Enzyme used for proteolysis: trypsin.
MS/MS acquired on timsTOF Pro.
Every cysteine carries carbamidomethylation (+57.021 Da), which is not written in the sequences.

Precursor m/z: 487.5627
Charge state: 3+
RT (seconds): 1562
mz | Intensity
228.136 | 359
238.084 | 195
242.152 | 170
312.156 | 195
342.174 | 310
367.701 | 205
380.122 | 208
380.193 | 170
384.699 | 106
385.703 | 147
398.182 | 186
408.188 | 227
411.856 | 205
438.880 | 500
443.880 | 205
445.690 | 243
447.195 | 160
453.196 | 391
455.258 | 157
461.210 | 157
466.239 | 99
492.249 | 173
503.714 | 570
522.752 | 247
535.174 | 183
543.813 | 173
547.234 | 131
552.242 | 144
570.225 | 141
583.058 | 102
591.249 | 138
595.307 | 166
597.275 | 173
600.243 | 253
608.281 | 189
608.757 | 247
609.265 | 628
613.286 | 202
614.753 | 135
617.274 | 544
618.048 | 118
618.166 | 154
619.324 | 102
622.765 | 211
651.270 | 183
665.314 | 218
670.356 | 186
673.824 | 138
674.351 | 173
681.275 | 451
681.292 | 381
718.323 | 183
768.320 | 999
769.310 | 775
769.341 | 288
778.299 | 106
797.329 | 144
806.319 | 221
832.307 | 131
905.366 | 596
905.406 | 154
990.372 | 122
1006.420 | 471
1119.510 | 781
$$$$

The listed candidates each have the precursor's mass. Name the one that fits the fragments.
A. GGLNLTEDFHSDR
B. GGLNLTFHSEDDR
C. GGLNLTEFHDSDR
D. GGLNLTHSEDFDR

Option D, GGLNLTHSEDFDR.

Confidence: 99%
Peak labels: b3 at 228.136 | b4 at 342.174 | y10^3 at 411.856 | y7^2 at 453.196 | b5 at 455.258 | internal NLTH at 466.239 | y8^2 at 503.714 | y4 at 552.242 | y10-H2O^2 at 608.281 | y10-NH3^2 at 608.757 | y10^2 at 617.274 | y11-NH3^2 at 665.314 | y11^2 at 673.824 | y5 at 681.292 | y6 at 768.320 | y7 at 905.366 | y8 at 1006.420 | y9 at 1119.510